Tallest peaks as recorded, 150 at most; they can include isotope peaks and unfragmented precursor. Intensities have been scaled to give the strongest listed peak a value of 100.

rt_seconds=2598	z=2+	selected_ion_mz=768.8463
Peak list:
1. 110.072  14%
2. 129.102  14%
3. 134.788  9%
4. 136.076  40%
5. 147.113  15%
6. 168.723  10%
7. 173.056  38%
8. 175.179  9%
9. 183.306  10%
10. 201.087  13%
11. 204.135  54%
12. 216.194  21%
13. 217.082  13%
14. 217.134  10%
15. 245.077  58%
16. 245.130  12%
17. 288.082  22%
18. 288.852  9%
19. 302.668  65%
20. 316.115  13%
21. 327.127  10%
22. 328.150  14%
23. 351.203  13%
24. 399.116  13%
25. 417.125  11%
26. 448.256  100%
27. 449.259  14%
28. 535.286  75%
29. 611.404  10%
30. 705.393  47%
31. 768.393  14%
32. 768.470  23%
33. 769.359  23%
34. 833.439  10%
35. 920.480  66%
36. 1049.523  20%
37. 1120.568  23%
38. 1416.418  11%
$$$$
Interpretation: GDDEAESQGLSPFGK
Match probability: 99%
Elemental formula: C64H97N17O27 | Mass error: +2.6 ppm | Intensity explained: 68% | Cleavages seen: 11 of 14 | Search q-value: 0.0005
Labelled peaks: 147.113 y1, 204.135 y2, 351.203 y3, 448.256 y4, 535.286 y5, 705.393 y7, 920.480 y9, 1049.523 y10, 1120.568 y11, 173.056 b2, 288.082 b3, 417.125 b4, 129.102 y1-H2O, 399.116 b4-H2O, 201.087 int EA, 217.082 int ES, 217.134 int PF-CO, 245.077 int DE, 245.130 int PF, 316.115 int DEA, 449.259 y4 iso1

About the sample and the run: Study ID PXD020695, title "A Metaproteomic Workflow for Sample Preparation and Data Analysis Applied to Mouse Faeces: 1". Methodological study of metaproteomics on mouse faeces, assessing sample preparation (with or without low speed centrifugation to remove debris) and data analysis strategies such as metagenome-derived versus single-organism databases and one- versus two-step searches. Metaproteome results are compared with metagenome taxonomy and function. The sample: organism: mouse gut metagenome; material: faeces. Protease used: trypsin. Peptides were fragmented with HCD and the spectra were recorded on Q Exactive HF.